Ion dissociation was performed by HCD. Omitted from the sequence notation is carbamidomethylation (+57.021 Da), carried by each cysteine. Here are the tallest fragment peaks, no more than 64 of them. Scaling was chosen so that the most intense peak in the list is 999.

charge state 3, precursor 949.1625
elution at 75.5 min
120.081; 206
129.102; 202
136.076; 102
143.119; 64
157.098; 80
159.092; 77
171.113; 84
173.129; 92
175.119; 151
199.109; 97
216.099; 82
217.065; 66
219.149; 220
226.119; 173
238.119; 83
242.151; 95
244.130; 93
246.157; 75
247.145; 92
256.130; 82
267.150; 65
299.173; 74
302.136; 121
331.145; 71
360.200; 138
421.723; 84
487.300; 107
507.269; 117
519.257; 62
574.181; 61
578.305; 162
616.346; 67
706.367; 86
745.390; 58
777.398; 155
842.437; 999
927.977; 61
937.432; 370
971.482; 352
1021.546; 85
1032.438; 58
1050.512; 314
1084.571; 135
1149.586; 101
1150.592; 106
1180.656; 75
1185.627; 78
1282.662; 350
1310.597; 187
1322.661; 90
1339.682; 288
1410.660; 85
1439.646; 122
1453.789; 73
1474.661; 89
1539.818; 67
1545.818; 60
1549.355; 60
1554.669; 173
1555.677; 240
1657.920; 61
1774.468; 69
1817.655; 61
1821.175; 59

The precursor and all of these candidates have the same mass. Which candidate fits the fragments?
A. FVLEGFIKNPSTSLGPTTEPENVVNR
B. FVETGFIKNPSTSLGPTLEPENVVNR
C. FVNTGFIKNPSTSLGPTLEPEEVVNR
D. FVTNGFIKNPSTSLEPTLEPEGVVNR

Answer: C
The b and y ion matches total 4 for A, 3 for B, 15 for C and 7 for D.

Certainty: firm
Fragment annotation: 842.437 [y7], 971.482 [y8], 1282.662 [y11], 1339.682 [y12], 219.149 [a2], 120.081 [Imm-F], 175.119 [y1], 1084.571 [y9], 487.300 [y4], 199.109 [internal-PT], 247.145 [b2], 1322.661 [y12-NH3], 1021.546 [b9], 421.723 [y7(2+)], 171.113 [internal-LG], 238.119 [internal-GPT-H2O], 216.099 [internal-NT], 256.130 [internal-GPT], 1185.627 [y10], 1539.818 [y14], 616.346 [y5], 143.119 [internal-LG-CO], 519.257 [b5], 1545.818 [b15-H2O], 745.390 [y6]